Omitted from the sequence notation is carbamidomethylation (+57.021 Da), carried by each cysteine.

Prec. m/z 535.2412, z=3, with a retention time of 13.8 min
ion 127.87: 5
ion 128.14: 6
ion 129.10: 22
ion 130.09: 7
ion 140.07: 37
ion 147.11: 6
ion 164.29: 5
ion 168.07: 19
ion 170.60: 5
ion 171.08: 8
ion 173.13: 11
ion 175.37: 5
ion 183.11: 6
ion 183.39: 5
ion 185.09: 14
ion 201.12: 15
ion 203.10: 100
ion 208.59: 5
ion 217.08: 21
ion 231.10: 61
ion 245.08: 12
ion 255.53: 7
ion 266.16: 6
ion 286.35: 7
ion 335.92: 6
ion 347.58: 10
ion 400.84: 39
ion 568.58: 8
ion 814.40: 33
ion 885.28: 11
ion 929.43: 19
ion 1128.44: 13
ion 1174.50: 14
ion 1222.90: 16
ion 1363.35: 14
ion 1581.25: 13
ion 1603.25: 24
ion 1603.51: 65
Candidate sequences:
* TEVTDEDGSEEHKK (confidence 90%)
Calculated monoisotopic mass: 1602.7009 Da | Mass error: +0.5 ppm | Explained intensity: 37% | Backbone bonds with an ion: 4 of 13 | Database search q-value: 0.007 | Protein: Putative gelsolin (G4VIJ1) | Organism: Schistosoma mansoni | Precursor neutral mass: 1602.702 Da
Peaks accounted for:
ion	m/z
y1	147.11
y7	814.40
y8	929.43
b2	231.10
y1-H2O	129.10
y1-NH3	130.09
a2	203.10

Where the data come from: Source organism: Schistosoma mansoni. Sample conditions: material: esophageal fragment; time: adult, 45 days after mouse infection. Protease used: trypsin.